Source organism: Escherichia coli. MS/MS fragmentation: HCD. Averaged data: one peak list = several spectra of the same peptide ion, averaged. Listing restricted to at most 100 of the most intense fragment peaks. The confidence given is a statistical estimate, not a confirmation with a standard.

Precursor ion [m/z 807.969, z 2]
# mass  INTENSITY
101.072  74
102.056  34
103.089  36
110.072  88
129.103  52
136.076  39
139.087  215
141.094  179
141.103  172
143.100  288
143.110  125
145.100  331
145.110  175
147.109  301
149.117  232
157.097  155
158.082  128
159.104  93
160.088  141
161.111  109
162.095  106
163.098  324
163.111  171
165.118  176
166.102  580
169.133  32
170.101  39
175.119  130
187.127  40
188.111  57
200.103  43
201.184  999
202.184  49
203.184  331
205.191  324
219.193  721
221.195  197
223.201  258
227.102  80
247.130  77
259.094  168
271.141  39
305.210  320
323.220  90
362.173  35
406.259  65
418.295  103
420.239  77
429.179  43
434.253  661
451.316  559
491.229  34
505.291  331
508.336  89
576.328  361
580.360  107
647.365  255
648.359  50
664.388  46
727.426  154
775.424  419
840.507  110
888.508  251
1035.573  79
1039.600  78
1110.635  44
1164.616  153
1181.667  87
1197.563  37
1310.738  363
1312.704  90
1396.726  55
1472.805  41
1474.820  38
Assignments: 451.316 -> y1; 580.360 -> y2; 727.426 -> y3; 840.507 -> y4; 1039.600 -> y6; 1110.635 -> y7; 1181.667 -> y8; 434.253 -> b1; 505.291 -> b2; 576.328 -> b3; 647.365 -> b4; 775.424 -> b5; 888.508 -> b6; 1035.573 -> b7; 1164.616 -> b8; 406.259 -> a1; 271.141 -> int. AAQ; 101.072 -> Imm-Q; 102.056 -> Imm-E; 305.210 -> whole tag; 648.359 -> b4 isotope
Putative peptide: (itraq8)-EAAAQLFEK(itraq8), probability 0.99
PTMs: an iTRAQ 8-plex tag on the N-terminus and an iTRAQ 8-plex tag on K9; Molecular formula: C59[13C]14H119N17[15N]2O21; Bonds covered: 8 of 8; Taxon: Escherichia coli; Order not shown by the fragments: none